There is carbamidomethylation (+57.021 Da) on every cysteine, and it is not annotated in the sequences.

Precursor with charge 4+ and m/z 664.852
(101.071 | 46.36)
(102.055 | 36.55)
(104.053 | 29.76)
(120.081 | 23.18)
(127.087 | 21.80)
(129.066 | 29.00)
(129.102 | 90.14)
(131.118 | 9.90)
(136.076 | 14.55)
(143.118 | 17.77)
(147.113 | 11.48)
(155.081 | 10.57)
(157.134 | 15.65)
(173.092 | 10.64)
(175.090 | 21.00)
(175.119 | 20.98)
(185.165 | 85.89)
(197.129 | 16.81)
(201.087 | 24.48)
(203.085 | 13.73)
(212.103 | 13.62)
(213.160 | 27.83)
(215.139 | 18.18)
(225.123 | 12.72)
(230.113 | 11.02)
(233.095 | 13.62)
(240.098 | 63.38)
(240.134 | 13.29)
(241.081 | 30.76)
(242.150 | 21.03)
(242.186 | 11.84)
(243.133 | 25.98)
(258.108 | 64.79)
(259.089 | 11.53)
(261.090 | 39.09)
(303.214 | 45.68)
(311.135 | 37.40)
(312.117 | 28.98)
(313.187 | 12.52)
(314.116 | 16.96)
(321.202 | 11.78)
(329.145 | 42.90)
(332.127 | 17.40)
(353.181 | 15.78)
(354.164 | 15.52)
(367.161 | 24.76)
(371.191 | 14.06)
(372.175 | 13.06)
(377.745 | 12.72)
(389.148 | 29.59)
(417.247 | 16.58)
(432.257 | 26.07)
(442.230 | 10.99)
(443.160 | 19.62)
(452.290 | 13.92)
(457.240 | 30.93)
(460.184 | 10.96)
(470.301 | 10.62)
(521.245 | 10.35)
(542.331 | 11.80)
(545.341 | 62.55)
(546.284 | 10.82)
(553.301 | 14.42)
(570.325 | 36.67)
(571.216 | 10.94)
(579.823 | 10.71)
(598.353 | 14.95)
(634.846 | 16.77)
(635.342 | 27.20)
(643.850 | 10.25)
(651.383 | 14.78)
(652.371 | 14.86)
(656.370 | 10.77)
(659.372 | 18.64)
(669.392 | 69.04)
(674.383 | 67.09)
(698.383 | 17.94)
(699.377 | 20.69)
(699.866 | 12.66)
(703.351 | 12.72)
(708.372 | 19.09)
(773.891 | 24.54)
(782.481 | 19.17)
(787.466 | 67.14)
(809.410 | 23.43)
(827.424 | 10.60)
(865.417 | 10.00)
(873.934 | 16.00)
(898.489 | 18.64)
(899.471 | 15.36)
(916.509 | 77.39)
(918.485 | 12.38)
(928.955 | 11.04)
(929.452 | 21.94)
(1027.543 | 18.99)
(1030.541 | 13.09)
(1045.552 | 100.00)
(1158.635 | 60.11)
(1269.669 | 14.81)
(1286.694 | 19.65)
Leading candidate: VLKEQALQEAMEQLEQ(deam)LELERK - 99%
Modifications: deamidation on Q16; Monoisotopic mass: 2655.3789 Da; Matched intensity: 76%; Backbone bonds with an ion: 19 of 21; Protein match: Switch-associated protein 70 (SWAP70, Q9UH65); Protein positions: 490-511; Protein's organism: Homo sapiens
Annotated peaks: 147.113 is y1, 303.214 is y2, 432.257 is y3, 545.341 is y4, 674.383 is y5, 787.466 is y6, 916.509 is y7, 1045.552 is y8, 1158.635 is y9, 579.823 is y9^2, 1286.694 is y10, 643.850 is y10^2, 708.372 is y11^2, 773.891 is y12^2, 809.410 is y13^2, 873.934 is y14^2, 213.160 is b2, 470.301 is b4, 598.353 is b5, 669.392 is b6, 782.481 is b7, 129.102 is y1-H2O, 656.370 is y5-H2O, 1027.543 is y8-H2O, 1269.669 is y10-NH3, 634.846 is y10-H2O^2, 635.342 is y10-NH3^2, 699.866 is y11-NH3^2, 865.417 is y14-NH3^2, 928.955 is y15-H2O^2, 929.452 is y15-NH3^2, 452.290 is b4-H2O, 651.383 is b6-H2O, 652.371 is b6-NH3, 185.165 is a2, 173.092 is int(EA-CO), 175.090 is int(AM-CO), 201.087 is int(EA), 203.085 is int(AM), 215.139 is int(LE-CO), 225.123 is int(LE-H2O), 230.113 is int(EQ-CO), 233.095 is int(ME-CO), 240.098 is int(EQ-H2O), 242.150 is int(LQ), 242.186 is int(LK), 243.133 is int(LE), 258.108 is int(EQ), 261.090 is int(ME), 311.135 is int(EQA-H2O), 313.187 is int(QAL), 314.116 is int(EAM-H2O), 329.145 is int(EQA), 332.127 is int(EAM), 353.181 is int(LQE-H2O), 354.164 is int(LEQ(deam)-H2O), 371.191 is int(LQE), 372.175 is int(LEQ(deam)), 389.148 is int(MEQ), 442.230 is int(EQAL), 457.240 is int(KEQA), 460.184 is int(QEAM), 101.071 is immonium Q, 102.055 is immonium E, 104.053 is immonium M

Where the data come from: The sample is from Homo sapiens. Sample conditions: material: primary fibroblasts; treatment: interleukin 1-beta; extract: cytoplasmic fraction; method: Q Exactive, data-dependent, label-free. The proteins underwent trypsin digestion. Fragmentation was done with HCD.